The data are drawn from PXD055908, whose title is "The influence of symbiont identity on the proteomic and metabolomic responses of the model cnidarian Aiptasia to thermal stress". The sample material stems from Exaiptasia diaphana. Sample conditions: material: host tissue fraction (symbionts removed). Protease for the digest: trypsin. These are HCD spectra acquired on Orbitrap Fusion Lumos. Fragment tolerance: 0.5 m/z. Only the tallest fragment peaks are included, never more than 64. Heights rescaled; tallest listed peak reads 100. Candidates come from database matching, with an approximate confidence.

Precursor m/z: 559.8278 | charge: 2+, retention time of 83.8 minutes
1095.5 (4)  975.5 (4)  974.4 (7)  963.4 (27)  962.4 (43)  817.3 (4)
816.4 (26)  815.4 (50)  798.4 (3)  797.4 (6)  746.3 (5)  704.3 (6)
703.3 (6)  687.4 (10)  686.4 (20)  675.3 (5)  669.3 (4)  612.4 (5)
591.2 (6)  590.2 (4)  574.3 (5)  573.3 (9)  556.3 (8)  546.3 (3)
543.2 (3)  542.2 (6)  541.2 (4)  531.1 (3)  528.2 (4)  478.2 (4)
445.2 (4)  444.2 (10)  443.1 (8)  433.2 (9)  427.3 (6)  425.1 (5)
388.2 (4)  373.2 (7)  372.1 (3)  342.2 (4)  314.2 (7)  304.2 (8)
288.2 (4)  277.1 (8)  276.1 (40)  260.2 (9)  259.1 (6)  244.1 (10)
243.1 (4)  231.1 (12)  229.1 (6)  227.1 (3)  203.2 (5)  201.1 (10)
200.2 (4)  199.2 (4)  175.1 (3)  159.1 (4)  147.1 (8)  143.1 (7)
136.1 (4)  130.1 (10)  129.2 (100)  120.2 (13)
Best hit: [Carbamidomethyl]-VFELEALLK (more likely than not, 80%) or none of these (less likely, 20%)
Interpreted peaks:
147.1	y1
260.2	y2
373.2	y3
444.2	y4
573.3	y5
686.4	y6
815.4	y7
962.4	y8
304.2	b2
433.2	b3
546.3	b4
675.3	b5
746.3	b6
243.1	y2-NH3
427.3	y4-NH3
556.3	y5-NH3
669.3	y6-NH3
797.4	y7-H2O
528.2	b4-H2O
129.2	a1
276.1	a2
120.2	imm(F)
445.2	y4 13C
574.3	y5 13C
687.4	y6 13C
816.4	y7 13C
963.4	y8 13C